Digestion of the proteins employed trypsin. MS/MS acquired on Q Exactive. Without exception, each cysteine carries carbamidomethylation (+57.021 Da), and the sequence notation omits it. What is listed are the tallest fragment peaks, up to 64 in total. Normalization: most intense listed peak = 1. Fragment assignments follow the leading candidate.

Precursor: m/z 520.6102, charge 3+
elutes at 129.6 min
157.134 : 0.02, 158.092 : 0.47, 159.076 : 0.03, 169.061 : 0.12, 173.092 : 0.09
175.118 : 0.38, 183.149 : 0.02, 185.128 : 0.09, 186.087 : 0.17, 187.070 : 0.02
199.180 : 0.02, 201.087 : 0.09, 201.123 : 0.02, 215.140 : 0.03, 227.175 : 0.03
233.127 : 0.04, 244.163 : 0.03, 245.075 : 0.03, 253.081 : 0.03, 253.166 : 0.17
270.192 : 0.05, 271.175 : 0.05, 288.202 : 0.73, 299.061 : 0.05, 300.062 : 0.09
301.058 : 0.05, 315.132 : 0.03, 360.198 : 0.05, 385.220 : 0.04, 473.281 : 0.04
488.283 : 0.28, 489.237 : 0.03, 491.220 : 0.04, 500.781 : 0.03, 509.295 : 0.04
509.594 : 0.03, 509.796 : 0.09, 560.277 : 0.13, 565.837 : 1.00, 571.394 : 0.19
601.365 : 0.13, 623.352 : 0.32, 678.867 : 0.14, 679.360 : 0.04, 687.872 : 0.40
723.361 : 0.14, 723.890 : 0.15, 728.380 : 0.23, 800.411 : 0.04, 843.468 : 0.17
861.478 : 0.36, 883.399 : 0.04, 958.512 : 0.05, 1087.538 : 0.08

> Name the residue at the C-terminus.
The residue is arginine (R).

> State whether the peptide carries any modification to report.
The answer is no.

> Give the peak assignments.
157.13: int. LA-CO
158.09: a2
169.06: b2-NH3
173.09: int. AE-CO
175.12: y1
185.13: int. LA
186.09: b2
201.09: int. AE
245.08: int. ED
270.19: y2-H2O
271.18: y2-NH3
288.20: y2
315.13: b3
385.22: int. DLR
488.28: y4
500.78: y8-NH3++
509.30: y8++
565.84: y9++
601.37: y5
623.35: y10++
678.87: y11-H2O++
679.36: y11-NH3++
687.87: y11++
843.47: y7-H2O
861.48: y7

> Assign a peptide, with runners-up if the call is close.
NAEDLRPYLAEIR
Estimated confidence: 99%

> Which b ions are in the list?
b2 and b3.

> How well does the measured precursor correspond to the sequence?
The error is -1.0 ppm, given a calculated m/z of 520.6107.

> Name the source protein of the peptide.
Nicotinate phosphoribosyltransferase 1 (pncB1, Q9HUP4), residues 45 to 57.

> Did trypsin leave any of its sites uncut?
Count: 0.